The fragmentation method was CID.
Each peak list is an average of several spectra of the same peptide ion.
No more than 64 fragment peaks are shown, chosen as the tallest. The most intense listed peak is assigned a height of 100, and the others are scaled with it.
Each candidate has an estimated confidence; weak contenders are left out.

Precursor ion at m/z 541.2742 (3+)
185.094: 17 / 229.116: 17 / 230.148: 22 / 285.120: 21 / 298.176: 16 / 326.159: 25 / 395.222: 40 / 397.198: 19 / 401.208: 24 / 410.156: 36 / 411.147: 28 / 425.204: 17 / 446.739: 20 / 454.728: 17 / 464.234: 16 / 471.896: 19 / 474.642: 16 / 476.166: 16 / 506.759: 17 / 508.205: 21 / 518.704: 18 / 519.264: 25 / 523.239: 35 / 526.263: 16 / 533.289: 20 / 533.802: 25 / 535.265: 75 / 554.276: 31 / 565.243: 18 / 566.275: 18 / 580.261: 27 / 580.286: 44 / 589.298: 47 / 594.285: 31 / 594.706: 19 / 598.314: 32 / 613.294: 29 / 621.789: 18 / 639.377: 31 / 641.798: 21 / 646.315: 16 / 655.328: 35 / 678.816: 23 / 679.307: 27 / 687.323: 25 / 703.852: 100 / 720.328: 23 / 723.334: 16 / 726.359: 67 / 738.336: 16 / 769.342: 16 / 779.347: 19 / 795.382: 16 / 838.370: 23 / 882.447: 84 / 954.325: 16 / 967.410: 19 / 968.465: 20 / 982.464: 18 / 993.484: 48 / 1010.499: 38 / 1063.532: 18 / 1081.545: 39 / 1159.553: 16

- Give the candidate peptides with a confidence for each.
  QSPDIAQGVHGHFTK - secure

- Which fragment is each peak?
  395.222 y3
589.298 y5
726.359 y6
882.447 y8
1010.499 y9
1081.545 y10
655.328 y12^2+
703.852 y13^2+
738.336 b14^2+
230.148 y2-18
993.484 y9-17
1063.532 y10-18
646.315 y12-18^2+
410.156 b4-18
411.147 b4-17
523.239 b5-18
594.285 b6-18
723.334 b7-17
779.347 b8-18
678.816 b13-18^2+
679.307 b13-17^2+
535.265 prec-18^3+
229.116 int DI
397.198 int PDIA

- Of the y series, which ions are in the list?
  y3, y5, y6, y8, y9, y10, y12 and y13.

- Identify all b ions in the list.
  b14.

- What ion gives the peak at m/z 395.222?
  m/z 395.222 is labelled y3, which refers to the last 3 residues (FTK), charge 1+.

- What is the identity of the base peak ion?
  The annotation at m/z 703.852 is y13^2+, which stands for the last 13 residues (PDIAQGVHGHFTK), charge 2+.